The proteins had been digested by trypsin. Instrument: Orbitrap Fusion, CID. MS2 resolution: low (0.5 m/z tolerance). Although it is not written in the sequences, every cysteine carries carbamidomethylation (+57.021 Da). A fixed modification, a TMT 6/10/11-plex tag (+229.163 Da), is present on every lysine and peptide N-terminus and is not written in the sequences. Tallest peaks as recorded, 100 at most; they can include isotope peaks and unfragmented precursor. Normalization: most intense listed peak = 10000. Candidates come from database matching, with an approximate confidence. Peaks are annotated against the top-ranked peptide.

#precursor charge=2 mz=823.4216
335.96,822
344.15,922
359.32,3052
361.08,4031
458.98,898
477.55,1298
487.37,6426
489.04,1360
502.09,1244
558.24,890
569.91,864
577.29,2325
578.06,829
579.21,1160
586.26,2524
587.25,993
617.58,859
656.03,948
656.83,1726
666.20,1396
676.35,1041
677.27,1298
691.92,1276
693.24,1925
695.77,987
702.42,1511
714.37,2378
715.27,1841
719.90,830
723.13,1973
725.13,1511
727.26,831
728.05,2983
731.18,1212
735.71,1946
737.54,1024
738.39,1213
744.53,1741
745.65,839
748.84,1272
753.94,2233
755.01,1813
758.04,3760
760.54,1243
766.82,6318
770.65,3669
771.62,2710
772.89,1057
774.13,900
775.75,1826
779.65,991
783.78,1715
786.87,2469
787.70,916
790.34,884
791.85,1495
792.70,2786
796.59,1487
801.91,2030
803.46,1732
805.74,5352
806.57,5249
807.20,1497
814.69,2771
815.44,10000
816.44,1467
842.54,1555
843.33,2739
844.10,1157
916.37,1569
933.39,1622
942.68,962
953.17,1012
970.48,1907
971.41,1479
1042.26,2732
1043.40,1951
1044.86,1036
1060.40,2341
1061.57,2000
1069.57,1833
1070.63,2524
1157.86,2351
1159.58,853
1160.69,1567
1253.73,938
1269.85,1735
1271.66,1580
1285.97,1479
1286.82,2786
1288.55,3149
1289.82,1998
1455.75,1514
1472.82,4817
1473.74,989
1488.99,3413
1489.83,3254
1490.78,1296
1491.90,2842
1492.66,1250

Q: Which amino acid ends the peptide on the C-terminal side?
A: Arginine, symbol R.

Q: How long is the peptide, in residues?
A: Number of residues: 12.

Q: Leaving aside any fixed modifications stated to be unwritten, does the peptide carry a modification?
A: None to report.

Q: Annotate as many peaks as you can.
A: y3 +ADR (361.08), y5 +SE (577.29), y6 +V (676.35), y9 +QQQ (1060.40), y10 +V (1159.58), b1 +E (359.32), b2 +Q (487.37), b3 +V (586.26), b4 +Q (714.37), b5 +Q (842.54), b6 +Q (970.48), b7 +V (1069.57), y3-NH3 (344.15), a3 (558.24), prec-H2O++ (814.69), b3 isotope (587.25), b6 isotope (971.41), y9 isotope (1061.57)

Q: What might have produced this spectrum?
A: EQVQQQVSEADR - 0.99